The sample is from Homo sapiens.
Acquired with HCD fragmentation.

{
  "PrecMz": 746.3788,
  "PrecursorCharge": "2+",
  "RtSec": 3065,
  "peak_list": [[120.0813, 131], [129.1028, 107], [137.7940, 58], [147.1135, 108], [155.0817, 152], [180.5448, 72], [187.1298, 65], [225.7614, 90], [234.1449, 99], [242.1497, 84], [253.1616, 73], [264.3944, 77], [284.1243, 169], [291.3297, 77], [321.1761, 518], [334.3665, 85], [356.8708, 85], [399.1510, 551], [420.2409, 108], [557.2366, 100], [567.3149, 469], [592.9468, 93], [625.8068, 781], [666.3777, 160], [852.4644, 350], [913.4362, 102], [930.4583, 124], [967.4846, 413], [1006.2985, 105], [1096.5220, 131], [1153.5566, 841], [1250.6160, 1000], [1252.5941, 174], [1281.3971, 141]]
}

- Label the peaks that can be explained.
  y1 +K (147.11), y2 +S (234.14), y3 +S (321.18), y4 +V (420.24), y5 +F (567.31), y6 +V (666.38), y7 +W (852.46), y8 +D (967.48), y9 +E (1096.52), y10 +G (1153.56), y11 +P (1250.62), y11++ (625.81), b3 +AGL (242.15), y1-H2O (129.10), int(PG) (155.08), int(PGE) (284.12), int(PGED) (399.15), imm F (120.08)

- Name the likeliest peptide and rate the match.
  #1 AGLPGEDWVFVSSK	99%

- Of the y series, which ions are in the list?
  y1, y2, y3, y4, y5, y6, y7, y8, y9, y10 and y11.

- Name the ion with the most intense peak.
  The annotation at m/z 1250.6160 is y11, which stands for the last 11 residues (PGEDWVFVSSK), charge 1+.

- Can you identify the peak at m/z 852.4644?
  m/z: 852.4644 | Ion: y7 | Description: the last 7 residues (WVFVSSK), charge 1+

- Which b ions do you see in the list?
  b3.